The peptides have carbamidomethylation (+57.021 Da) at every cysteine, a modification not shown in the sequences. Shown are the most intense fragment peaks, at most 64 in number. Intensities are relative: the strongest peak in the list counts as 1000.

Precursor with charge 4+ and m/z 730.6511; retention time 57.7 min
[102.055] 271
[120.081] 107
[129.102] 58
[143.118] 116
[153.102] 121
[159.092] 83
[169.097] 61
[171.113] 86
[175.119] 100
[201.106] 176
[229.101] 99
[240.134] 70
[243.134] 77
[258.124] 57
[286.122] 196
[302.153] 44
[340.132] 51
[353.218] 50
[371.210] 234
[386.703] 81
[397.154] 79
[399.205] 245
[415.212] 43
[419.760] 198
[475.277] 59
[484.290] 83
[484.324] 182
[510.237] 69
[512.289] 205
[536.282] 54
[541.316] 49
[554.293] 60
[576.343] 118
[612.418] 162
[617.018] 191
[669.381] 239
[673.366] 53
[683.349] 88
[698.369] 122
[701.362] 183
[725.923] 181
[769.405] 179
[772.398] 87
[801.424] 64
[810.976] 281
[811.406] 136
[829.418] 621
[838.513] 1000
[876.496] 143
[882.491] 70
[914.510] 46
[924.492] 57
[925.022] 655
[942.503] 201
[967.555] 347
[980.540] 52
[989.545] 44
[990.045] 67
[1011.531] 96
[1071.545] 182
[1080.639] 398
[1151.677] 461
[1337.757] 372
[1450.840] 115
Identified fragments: [(175.12, "y1"), (484.32, "y4"), (612.42, "y5"), (838.51, "y7"), (419.76, "y7++"), (967.56, "y8"), (1080.64, "y9"), (1151.68, "y10"), (576.34, "y10++"), (1337.76, "y11"), (669.38, "y11++"), (1450.84, "y12"), (725.92, "y12++"), (810.98, "y14++"), (876.50, "y15++"), (925.02, "y16++"), (617.02, "y16+++"), (989.55, "y17++"), (169.10, "b2"), (240.13, "b3"), (353.22, "b4"), (554.29, "b7"), (701.36, "b8"), (772.40, "b9"), (829.42, "b10"), (942.50, "b11"), (1071.55, "b12"), (475.28, "y8-H2O++"), (980.54, "y17-H2O++"), (536.28, "b7-H2O"), (683.35, "b8-H2O"), (811.41, "b10-H2O"), (924.49, "b11-H2O"), (673.37, "a8"), (801.42, "a10"), (914.51, "a11"), (143.12, "internal LG-CO"), (171.11, "internal LG"), (201.11, "internal PM-CO"), (229.10, "internal PM"), (243.13, "internal LE"), (258.12, "internal WA"), (286.12, "internal PMG"), (302.15, "internal MGL"), (371.21, "internal LWA"), (399.21, "internal PMGL"), (484.29, "internal LLWA"), (512.29, "internal PMGLL"), (698.37, "internal PMGLLW"), (102.06, "Imm-E"), (120.08, "Imm-F"), (159.09, "Imm-W"), (990.05, "y17++ iso1")]
Best candidate: APALGGSFAGLEPMGLLWALEPEKPLVR [0.85] / PAALGGSFAGLEPMGLLWALEPEKPLVR [0.10]
Mods: none; Precursor mass error: +0.8 ppm; Matched intensity: 91%; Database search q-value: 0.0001; Stretches of unproven order: A1-P2, G5-S7, G15-L16, P22-E23, P25-V27

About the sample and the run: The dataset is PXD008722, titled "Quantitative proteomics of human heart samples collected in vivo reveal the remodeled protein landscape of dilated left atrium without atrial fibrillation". The biological material was derived from Homo sapiens. Sample details: material: right atrium biopsy; clinical group: mitral valve regurgitation; fraction: 5. Digestion was done with trypsin. Measured on Q Exactive (HCD).